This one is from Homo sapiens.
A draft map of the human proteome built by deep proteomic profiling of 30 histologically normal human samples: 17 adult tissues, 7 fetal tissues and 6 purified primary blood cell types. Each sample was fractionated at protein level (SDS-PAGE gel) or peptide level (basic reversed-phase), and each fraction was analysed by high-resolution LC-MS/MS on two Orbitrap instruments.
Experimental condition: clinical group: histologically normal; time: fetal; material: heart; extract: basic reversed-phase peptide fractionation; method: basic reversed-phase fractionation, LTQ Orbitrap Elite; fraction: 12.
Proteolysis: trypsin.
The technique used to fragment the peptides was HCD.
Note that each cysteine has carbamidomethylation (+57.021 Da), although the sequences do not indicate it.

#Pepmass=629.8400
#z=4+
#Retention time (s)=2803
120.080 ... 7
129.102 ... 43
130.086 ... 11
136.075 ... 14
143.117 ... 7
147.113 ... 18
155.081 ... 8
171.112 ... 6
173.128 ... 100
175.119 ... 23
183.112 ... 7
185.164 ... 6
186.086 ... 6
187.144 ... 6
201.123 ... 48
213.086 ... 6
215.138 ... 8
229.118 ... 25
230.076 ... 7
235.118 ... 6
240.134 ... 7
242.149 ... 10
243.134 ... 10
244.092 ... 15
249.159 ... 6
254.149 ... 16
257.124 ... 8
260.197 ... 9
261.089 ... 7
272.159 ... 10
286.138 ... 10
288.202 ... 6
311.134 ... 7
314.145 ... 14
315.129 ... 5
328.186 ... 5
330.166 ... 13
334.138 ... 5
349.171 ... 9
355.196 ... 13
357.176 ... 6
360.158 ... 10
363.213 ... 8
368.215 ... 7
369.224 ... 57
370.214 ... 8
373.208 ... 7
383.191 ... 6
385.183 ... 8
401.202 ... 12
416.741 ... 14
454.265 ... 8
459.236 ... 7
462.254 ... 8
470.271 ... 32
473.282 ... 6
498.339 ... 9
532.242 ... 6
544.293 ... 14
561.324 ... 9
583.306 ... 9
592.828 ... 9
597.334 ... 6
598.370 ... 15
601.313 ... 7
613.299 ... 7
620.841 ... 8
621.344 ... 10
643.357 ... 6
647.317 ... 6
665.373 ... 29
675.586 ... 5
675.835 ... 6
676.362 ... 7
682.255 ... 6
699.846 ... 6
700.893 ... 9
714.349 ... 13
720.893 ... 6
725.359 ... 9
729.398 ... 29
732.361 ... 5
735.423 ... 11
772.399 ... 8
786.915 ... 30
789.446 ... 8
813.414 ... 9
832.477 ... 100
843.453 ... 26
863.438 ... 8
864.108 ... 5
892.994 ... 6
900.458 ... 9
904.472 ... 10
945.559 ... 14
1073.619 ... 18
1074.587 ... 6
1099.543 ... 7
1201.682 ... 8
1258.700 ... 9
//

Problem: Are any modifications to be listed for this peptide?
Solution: The answer is no.

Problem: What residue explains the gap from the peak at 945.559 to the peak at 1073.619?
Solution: The match is glutamine (Q): gap 128.060, residue mass 128.059.

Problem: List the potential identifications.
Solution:
1. SIATVEMVIDGAAGQQLPHKTPPR	high, 99%

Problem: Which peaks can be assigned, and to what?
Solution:
- a2, 173.13
- y1, 175.12
- b2-H2O, 183.11
- internal GQ, 186.09
- b2, 201.12
- internal VE, 229.12
- internal PH, 235.12
- internal QL, 242.15
- internal DGA, 244.09
- b3-H2O, 254.15
- internal QQ, 257.12
- internal EM, 261.09
- b3, 272.16
- internal IDG, 286.14
- internal GQQ, 314.15
- internal DGAA, 315.13
- internal VID, 328.19
- internal TVE, 330.17
- b4-H2O, 355.20
- internal IDGA, 357.18
- internal VEM, 360.16
- internal PHK, 363.21
- y6++, 368.22
- y3, 369.22
- b4, 373.21
- internal AGQQ, 385.18
- internal ATVE, 401.20
- y7++, 416.74
- b5-H2O, 454.27
- y4, 470.27
- y8++, 473.28
- b6-H2O, 583.31
- y10-NH3++, 592.83
- y5, 598.37
- b6, 601.31
- y11-H2O++, 620.84
- y11-NH3++, 621.34
- y12++, 665.37
- y13++, 700.89
- b7-H2O, 714.35
- y14-NH3++, 720.89
- y14++, 729.40
- b7, 732.36
- y6, 735.42
- y15++, 786.92
- b8-H2O, 813.41
- y7, 832.48
- y16++, 843.45
- y17++, 892.99
- y8, 945.56
- y9, 1073.62
- y10, 1201.68
- y11, 1258.70

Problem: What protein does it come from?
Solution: Titin (TTN, Q8WZ42), residues 233 to 256.